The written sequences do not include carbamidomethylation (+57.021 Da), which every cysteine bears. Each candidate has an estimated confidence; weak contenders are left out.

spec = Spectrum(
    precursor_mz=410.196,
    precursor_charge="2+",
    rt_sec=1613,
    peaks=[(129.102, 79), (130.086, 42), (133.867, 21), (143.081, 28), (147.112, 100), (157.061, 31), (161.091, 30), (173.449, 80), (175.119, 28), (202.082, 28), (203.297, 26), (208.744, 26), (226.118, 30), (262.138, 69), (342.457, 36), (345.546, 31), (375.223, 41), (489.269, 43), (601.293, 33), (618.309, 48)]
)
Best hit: SNENLDK [firm]
PTMs: none
Molecular formula: C32H54N10O15
Calculated monoisotopic mass: 818.3770 Da
Explained intensity: 53%
Bond coverage: 5 of 6
Species: Homo sapiens
Labelled peaks:
y1-H2O	129.102
y1-NH3	130.086
y1	147.112
b2	202.082
y2	262.138
y3	375.223
y4	489.269
y5	618.309

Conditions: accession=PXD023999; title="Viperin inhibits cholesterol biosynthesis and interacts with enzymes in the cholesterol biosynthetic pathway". Sampled organism(s): Homo sapiens. Recorded for this sample: strain: HEK293T; material: cells; genotype: 3x-FLAG empty vector; treatment: anti-FLAG pull-down; extract: anti-FLAG immunoprecipitation. Proteolysis: trypsin. The mass spectrometer used was Orbitrap Fusion, with HCD as the fragmentation method.